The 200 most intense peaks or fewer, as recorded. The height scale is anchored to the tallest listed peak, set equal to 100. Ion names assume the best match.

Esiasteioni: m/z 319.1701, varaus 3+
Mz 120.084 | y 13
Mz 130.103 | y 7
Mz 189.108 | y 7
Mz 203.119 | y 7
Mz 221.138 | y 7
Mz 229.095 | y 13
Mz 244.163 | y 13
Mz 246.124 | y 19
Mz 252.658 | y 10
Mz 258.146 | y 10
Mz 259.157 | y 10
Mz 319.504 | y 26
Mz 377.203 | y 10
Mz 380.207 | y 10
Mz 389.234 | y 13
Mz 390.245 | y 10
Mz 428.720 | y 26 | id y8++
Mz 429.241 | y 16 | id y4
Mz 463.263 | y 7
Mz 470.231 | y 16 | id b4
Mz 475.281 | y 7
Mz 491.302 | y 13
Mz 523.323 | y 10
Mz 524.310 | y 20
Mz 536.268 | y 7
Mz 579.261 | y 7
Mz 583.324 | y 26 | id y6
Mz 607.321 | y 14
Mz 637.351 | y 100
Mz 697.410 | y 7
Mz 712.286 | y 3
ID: VWSPGPQGK
Conf.: high
Error: -4.0 ppm | Share of listed intensity explained: 18% | Backbone bonds with an ion: 4 of 8 | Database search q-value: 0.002 | Order not shown by the fragments: W2-S3, P6-K9

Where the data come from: The protease here was trypsin.